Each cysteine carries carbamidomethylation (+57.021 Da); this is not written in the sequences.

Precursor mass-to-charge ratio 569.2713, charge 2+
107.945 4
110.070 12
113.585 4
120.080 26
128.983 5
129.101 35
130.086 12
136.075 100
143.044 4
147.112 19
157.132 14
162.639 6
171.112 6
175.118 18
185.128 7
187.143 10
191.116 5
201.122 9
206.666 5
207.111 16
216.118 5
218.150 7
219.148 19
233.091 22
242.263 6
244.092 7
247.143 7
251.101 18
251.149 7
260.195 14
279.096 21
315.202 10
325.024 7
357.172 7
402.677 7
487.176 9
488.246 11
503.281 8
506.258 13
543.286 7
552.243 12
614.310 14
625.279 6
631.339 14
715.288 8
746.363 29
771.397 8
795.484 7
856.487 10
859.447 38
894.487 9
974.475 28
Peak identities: y1 (147.112); y2 (260.195); y4 (503.281); y5 (631.339); y6 (746.363); y7 (859.447); y8 (974.475); b2 (279.096); y1-H2O (129.101); y1-NH3 (130.086); y5-NH3 (614.310); a2 (251.101); int(DQ) (244.092); int(LDQ) (357.172); int(DQNE) (487.176); immonium Y (136.075)
Top hit: YDLDQNEIK
How sure: secure, 99%
Modified residues: none; Elemental formula: C49H76N12O19; Bonds covered: 7 of 8; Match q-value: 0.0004; Observed mass: 1136.528 Da; Residues whose order the peaks leave open: N6-E7

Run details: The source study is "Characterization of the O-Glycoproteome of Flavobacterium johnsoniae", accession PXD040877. The material is from Flavobacterium johnsoniae UW101. Sample conditions: strain: UW101; material: soluble fraction; extract: SDS-PAGE gel bands, trypsin digest. The digesting enzyme was trypsin. Measured on Orbitrap Fusion Lumos.